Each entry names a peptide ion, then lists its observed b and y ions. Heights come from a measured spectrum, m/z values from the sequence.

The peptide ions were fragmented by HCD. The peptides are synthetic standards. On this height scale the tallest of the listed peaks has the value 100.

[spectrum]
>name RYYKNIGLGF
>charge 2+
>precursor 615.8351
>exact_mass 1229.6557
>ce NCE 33
|| m/e || Abundance || Annotation ||
|| 166.09 || 100 || y1 ||
|| 223.11 || 92 || y2 ||
|| 320.17 || 8 || b2 ||
|| 336.19 || 6 || y3 ||
|| 363.19 || 12 || b5²⁺ ||
|| 393.21 || 4 || y4 ||
|| 419.73 || 10 || b6²⁺ ||
|| 448.24 || 17 || b7²⁺ ||
|| 483.24 || 22 || b3 ||
|| 504.78 || 13 || b8²⁺ ||
|| 533.30 || 10 || b9²⁺ ||
|| 611.33 || 26 || b4 ||
|| 725.37 || 33 || b5 ||
|| 838.46 || 24 || b6 ||
|| 895.48 || 41 || b7 ||
|| 1008.56 || 8 || b8 ||

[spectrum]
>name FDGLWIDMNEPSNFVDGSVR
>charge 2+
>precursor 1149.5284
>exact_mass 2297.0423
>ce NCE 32
|| m/e || Abundance || Annotation ||
|| 175.12 || 13 || y1 ||
|| 263.10 || 9 || b2 ||
|| 274.19 || 5 || y2 ||
|| 320.12 || 39 || b3 ||
|| 361.22 || 3 || y3 ||
|| 418.24 || 64 || y4 ||
|| 433.21 || 20 || b4 ||
|| 533.27 || 21 || y5 ||
|| 539.27 || 1 || y10²⁺ ||
|| 619.29 || 28 || b5 ||
|| 632.34 || 12 || y6 ||
|| 732.37 || 12 || b6 ||
|| 779.40 || 10 || y7 ||
|| 847.40 || 8 || b7 ||
|| 893.45 || 5 || y8 ||
|| 978.44 || 3 || b8 ||
|| 980.48 || 5 || y9 ||
|| 1077.53 || 100 || y10 ||
|| 1206.57 || 18 || y11 ||
|| 1221.52 || 4 || b10 ||
|| 1320.62 || 22 || y12 ||
|| 1451.66 || 15 || y13 ||
|| 1566.69 || 26 || y14 ||
|| 1679.77 || 9 || y15 ||
|| 1865.85 || 2 || y16 ||

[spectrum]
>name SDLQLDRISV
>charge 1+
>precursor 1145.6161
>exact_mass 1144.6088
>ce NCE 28
|| m/e || Abundance || Annotation ||
|| 444.21 || 4 || b4 ||
|| 474.30 || 30 || y4 ||
|| 828.42 || 11 || b7 ||
|| 941.51 || 4 || b8 ||
|| 943.56 || 100 || y8 ||

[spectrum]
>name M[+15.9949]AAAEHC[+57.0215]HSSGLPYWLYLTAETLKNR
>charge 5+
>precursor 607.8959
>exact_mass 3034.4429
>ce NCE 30
|| m/e || Abundance || Annotation ||
|| 175.12 || 9 || y1 ||
|| 219.08 || 9 || b2 ||
|| 254.15 || 1 || y6³⁺ ||
|| 289.16 || 7 || y2 ||
|| 290.12 || 4 || b3 ||
|| 316.20 || 1 || y5²⁺ ||
|| 380.72 || 5 || y6²⁺ ||
|| 416.24 || 18 || y7²⁺ ||
|| 417.26 || 12 || y3 ||
|| 462.68 || 1 || b8²⁺ ||
|| 466.76 || 48 || y8²⁺ ||
|| 506.19 || 2 || b9²⁺ ||
|| 523.30 || 57 || y9²⁺ ||
|| 530.34 || 8 || y4 ||
|| 549.71 || 2 || b10²⁺ ||
|| 578.22 || 35 || b11²⁺ ||
|| 589.99 || 7 || y14³⁺ ||
|| 604.84 || 100 || y10²⁺ ||
|| 631.39 || 24 || y5 ||
|| 634.76 || 83 || b12²⁺ ||
|| 661.38 || 45 || y11²⁺ ||
|| 683.29 || 21 || b13²⁺ ||
|| 754.42 || 16 || y12²⁺ ||
|| 760.43 || 25 || y6 ||
|| 764.82 || 43 || b14²⁺ ||
|| 831.47 || 25 || y7 ||
|| 857.86 || 12 || b15²⁺ ||
|| 932.52 || 45 || y8 ||
|| 1045.60 || 13 || y9 ||
|| 1208.66 || 5 || y10 ||
|| 1268.51 || 13 || b12 ||

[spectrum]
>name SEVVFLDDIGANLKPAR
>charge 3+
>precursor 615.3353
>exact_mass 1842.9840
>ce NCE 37
|| m/e || Abundance || Annotation ||
|| 175.12 || 33 || y1 ||
|| 217.08 || 100 || b2 ||
|| 246.16 || 6 || y2 ||
|| 316.15 || 44 || b3 ||
|| 343.21 || 48 || y3 ||
|| 413.75 || 12 || y8²⁺ ||
|| 415.22 || 6 || b4 ||
|| 470.29 || 7 || y9²⁺ ||
|| 471.30 || 12 || y4 ||
|| 527.80 || 9 || y10²⁺ ||
|| 584.39 || 8 || y5 ||
|| 585.32 || 14 || y11²⁺ ||
|| 641.86 || 12 || y12²⁺ ||
|| 698.43 || 12 || y6 ||
|| 715.39 || 11 || y13²⁺ ||
|| 769.47 || 7 || y7 ||
|| 826.49 || 65 || y8 ||
|| 939.57 || 17 || y9 ||
|| 1054.60 || 11 || y10 ||
|| 1169.63 || 24 || y11 ||
|| 1282.71 || 10 || y12 ||

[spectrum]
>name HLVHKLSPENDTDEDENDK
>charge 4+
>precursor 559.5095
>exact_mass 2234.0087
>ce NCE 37
|| m/e || Abundance || Annotation ||
|| 147.11 || 90 || y1 ||
|| 251.15 || 100 || b2 ||
|| 262.14 || 32 || y2 ||
|| 350.22 || 17 || b3 ||
|| 364.73 || 17 || b6²⁺ ||
|| 376.18 || 34 || y3 ||
|| 487.28 || 21 || b4 ||
|| 505.23 || 24 || y4 ||
|| 521.30 || 30 || b9²⁺ ||
|| 620.25 || 68 || y5 ||
|| 635.83 || 21 || b11²⁺ ||
|| 743.87 || 18 || b13²⁺ ||
|| 749.29 || 40 || y6 ||
|| 864.32 || 51 || y7 ||

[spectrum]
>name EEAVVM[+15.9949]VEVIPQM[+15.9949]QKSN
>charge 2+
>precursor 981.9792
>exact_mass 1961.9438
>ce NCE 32
|| m/e || Abundance || Annotation ||
|| 259.09 || 6 || b2 ||
|| 330.13 || 19 || b3 ||
|| 348.19 || 4 || y3 ||
|| 429.20 || 15 || b4 ||
|| 476.25 || 1 || y4 ||
|| 528.27 || 8 || b5 ||
|| 623.28 || 6 || y5 ||
|| 675.30 || 8 || b6 ||
|| 774.37 || 8 || b7 ||
|| 848.39 || 100 || y7 ||
|| 903.41 || 8 || b8 ||
|| 961.48 || 13 || y8 ||
|| 1002.48 || 7 || b9 ||
|| 1060.55 || 5 || y9 ||
|| 1189.59 || 9 || y10 ||
|| 1288.66 || 5 || y11 ||
|| 1435.69 || 4 || y12 ||
|| 1534.76 || 1 || y13 ||

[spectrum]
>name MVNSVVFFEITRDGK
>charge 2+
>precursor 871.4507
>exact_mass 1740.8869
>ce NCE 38
|| m/e || Abundance || Annotation ||
|| 147.11 || 38 || y1 ||
|| 231.12 || 49 || b2 ||
|| 345.16 || 26 || b3 ||
|| 432.19 || 20 || b4 ||
|| 475.26 || 12 || y4 ||
|| 576.31 || 16 || y5 ||
|| 689.39 || 18 || y6 ||
|| 818.44 || 17 || y7 ||
|| 965.51 || 56 || y8 ||
|| 1112.57 || 89 || y9 ||
|| 1211.64 || 100 || y10 ||
|| 1310.71 || 24 || y11 ||
|| 1397.74 || 13 || y12 ||
|| 1511.79 || 18 || y13 ||

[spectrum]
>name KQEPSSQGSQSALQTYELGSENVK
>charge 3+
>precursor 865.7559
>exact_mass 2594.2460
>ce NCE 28
|| m/e || Abundance || Annotation ||
|| 147.11 || 13 || y1 ||
|| 246.18 || 6 || y2 ||
|| 360.22 || 16 || y3 ||
|| 386.20 || 12 || b3 ||
|| 489.27 || 7 || y4 ||
|| 576.30 || 23 || y5 ||
|| 608.28 || 13 || b12²⁺ ||
|| 633.32 || 98 || y6 ||
|| 634.31 || 27 || y11²⁺ ||
|| 664.83 || 10 || b13²⁺ ||
|| 746.40 || 68 || y7 ||
|| 779.38 || 29 || b15²⁺ ||
|| 785.38 || 7 || b7 ||
|| 833.92 || 8 || y15²⁺ ||
|| 860.91 || 10 || b16²⁺ ||
|| 875.45 || 71 || y8 ||
|| 877.43 || 8 || y16²⁺ ||
|| 925.43 || 15 || b17²⁺ ||
|| 1038.51 || 100 || y9 ||
|| 1139.56 || 30 || y10 ||
|| 1215.56 || 14 || b12 ||
|| 1267.62 || 12 || y11 ||
|| 1328.64 || 18 || b13 ||
|| 1380.70 || 6 || y12 ||